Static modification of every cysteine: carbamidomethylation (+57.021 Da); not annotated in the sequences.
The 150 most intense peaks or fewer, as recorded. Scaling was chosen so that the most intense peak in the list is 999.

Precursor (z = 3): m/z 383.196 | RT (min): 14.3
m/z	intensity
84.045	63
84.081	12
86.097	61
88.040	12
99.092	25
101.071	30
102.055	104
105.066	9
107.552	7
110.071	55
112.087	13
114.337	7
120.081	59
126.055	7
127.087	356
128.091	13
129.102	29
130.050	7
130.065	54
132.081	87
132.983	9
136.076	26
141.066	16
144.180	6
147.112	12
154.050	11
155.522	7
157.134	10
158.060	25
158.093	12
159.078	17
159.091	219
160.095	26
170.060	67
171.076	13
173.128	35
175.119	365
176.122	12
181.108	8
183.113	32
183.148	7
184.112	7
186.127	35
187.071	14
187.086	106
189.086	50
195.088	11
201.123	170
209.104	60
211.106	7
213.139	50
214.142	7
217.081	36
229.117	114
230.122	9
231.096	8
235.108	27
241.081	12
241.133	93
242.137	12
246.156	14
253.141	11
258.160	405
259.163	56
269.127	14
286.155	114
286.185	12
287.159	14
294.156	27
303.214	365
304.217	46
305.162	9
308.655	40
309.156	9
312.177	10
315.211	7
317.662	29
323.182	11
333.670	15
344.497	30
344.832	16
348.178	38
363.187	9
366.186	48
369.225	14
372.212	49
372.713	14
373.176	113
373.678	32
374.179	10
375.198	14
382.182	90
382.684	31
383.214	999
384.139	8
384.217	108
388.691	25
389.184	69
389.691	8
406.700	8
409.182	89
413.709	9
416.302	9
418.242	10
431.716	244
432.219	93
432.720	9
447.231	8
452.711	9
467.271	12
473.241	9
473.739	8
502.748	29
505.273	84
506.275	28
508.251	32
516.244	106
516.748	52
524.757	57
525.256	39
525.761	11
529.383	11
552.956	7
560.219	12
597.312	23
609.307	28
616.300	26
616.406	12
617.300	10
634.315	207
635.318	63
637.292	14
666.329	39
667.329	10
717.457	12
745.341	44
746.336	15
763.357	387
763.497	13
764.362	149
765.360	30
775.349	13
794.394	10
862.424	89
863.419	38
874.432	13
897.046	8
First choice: VWVEESDKR, 99%
PTMs: none; Molecular formula: C50H78N14O17; Theoretical neutral mass: 1146.5669 Da; Cleavages seen: 8 of 8; From protein: ATP-dependent RNA helicase DDX3X (DDX3X, O00571); Position in protein: 420-428; Organism: Homo sapiens; Order not shown by the fragments: none
Assigned peaks:
* 84.05 = imm E-H2O
* 84.08 = imm K-NH3
* 88.04 = imm D
* 102.06 = imm E
* 112.09 = imm R-NH3
* 158.09 = y1-NH3
* 159.09 = imm W
* 160.10 = imm W isotope
* 175.12 = y1
* 176.12 = y1 isotope
* 189.09 = int(ES-CO)
* 201.12 = int(VE-CO)
* 211.11 = int(VE-H2O)
* 217.08 = int(ES)
* 229.12 = int(VE)
* 230.12 = int(VE) isotope
* 253.14 = y4++
* 258.16 = a2
* 259.16 = a2 isotope
* 286.16 = b2
* 286.19 = y2-NH3
* 287.16 = b2 isotope
* 303.21 = y2
* 304.22 = y2 isotope
* 308.66 = y5-H2O++
* 309.16 = y5-H2O++ isotope
* 317.66 = y5++
* 373.18 = y6-H2O++
* 373.68 = y6-H2O++ isotope
* 374.18 = y6-H2O++ 2nd isotope
* 418.24 = y3
* 431.72 = y7++
* 432.22 = y7++ isotope
* 432.72 = y7++ 2nd isotope
* 505.27 = y4
* 506.28 = y4 isotope
* 516.24 = y8-NH3++
* 516.75 = y8-NH3++ isotope
* 524.76 = y8++
* 525.26 = y8++ isotope
* 525.76 = y8++ 2nd isotope
* 616.30 = y5-H2O
* 617.30 = y5-H2O isotope
* 634.32 = y5
* 635.32 = y5 isotope
* 745.34 = y6-H2O
* 763.36 = y6
* 764.36 = y6 isotope
* 765.36 = y6 2nd isotope
* 862.42 = y7

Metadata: The sample material stems from Homo sapiens. Conditions of this sample: run type: fraction series; strain: Hep3B; material: cells; health: hepatocellular carcinoma; method: Q Exactive, data-dependent LC-MS/MS; fraction: fraction 19. Ions fragmented via HCD.